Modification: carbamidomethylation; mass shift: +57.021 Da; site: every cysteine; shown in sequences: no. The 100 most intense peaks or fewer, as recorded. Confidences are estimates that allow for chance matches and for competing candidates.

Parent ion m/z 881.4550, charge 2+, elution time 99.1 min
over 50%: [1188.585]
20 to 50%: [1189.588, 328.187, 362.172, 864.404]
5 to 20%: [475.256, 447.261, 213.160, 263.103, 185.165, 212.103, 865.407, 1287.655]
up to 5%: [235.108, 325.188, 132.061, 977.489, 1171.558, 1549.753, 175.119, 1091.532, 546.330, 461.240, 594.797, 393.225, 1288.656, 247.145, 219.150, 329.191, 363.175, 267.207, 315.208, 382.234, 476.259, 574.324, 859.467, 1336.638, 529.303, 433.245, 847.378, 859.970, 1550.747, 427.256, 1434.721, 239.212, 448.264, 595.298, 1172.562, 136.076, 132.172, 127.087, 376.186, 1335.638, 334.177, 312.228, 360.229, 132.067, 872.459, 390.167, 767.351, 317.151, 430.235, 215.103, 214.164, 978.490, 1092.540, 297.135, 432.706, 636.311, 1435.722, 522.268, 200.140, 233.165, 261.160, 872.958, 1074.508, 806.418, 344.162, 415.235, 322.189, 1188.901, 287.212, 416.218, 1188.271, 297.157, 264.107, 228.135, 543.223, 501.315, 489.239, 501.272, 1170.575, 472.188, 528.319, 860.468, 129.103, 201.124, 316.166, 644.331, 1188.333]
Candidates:
1. LVDFVPNLPMNEAFR, probability 99%
PTMs: none; Bond coverage: 13 of 14; Order not shown by the fragments: L1-V2
Identified fragments:
y1	175.12
a2	185.17
internal-NL-CO	200.14
internal-PN	212.10
b2	213.16
b2 M+1	214.16
internal-VD	215.10
internal-FV-CO	219.15
internal-NL	228.14
internal-DF-CO	235.11
internal-FV	247.15
internal-DF	263.10
internal-DF M+1	264.11
y2	322.19
internal-PNL	325.19
b3	328.19
b3 M+1	329.19
internal-VDF	362.17
internal-VDF M+1	363.18
y3	393.23
y7^2	432.71
a4	447.26
a4 M+1	448.26
internal-VDFV	461.24
internal-PMNE	472.19
b4	475.26
b4 M+1	476.26
y4	522.27
internal-PMNEA	543.22
a5	546.33
b5	574.32
y10^2	594.80
y10^2 M+1	595.30
y5	636.31
y11^2	644.33
y6	767.35
y7-NH3	847.38
y7	864.40
y7 M+1	865.41
y8	977.49
y8 M+1	978.49
y9-NH3	1074.51
y9	1091.53
y9 M+1	1092.54
y10-H2O	1170.58
y10-NH3	1171.56
y10-NH3 M+1	1172.56
y10	1188.59
y10 M+1	1189.59
y11	1287.66
y11 M+1	1288.66
y12	1434.72
y12 M+1	1435.72
y13	1549.75
y13 M+1	1550.75

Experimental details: Source species: Methanococcus maripaludis. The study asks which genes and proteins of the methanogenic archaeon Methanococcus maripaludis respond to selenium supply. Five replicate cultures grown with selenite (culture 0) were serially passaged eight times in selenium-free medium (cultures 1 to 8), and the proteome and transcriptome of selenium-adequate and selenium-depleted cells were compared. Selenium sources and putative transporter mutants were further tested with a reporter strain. The sample: strain: JJ (DSM 2067); genome: CP026606; material: cells; medium: McSe medium. Protease: trypsin. These are HCD spectra acquired on Q Exactive.